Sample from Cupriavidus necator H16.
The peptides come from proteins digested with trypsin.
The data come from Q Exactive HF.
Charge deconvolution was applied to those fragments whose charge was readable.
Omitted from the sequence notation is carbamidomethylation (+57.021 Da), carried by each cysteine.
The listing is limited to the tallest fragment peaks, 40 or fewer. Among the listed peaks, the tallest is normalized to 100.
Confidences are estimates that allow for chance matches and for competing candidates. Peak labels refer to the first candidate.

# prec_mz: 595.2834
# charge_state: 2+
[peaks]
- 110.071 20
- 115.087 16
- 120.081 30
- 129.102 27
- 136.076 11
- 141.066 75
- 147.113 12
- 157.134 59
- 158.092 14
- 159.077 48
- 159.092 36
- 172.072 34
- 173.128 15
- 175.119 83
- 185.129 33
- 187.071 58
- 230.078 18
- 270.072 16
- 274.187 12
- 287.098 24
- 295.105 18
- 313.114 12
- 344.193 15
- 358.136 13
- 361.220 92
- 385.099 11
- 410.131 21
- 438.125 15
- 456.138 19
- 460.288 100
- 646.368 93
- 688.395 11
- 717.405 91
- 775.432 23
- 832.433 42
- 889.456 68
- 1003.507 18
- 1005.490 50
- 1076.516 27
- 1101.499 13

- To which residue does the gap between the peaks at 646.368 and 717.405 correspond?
  The residue mass of alanine (A) is 71.037, which matches the gap of 71.037.

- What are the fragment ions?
  - y1, 175.119
- y2, 274.187
- y3, 361.220
- y4, 460.288
- y5, 646.368
- y6, 717.405
- y7, 832.433
- y8, 889.456
- b2, 187.071
- b4, 358.136
- y1-NH3, 158.092
- y3-NH3, 344.193
- y10-NH3, 1101.499
- b5-NH3, 456.138
- a2, 159.077
- int(NG), 172.072
- int(DN), 230.078
- int(DNG), 287.098
- imm W, 159.092

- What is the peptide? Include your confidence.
  ADNGDAWVSVR
Certainty: 99%
Competing matches: n/a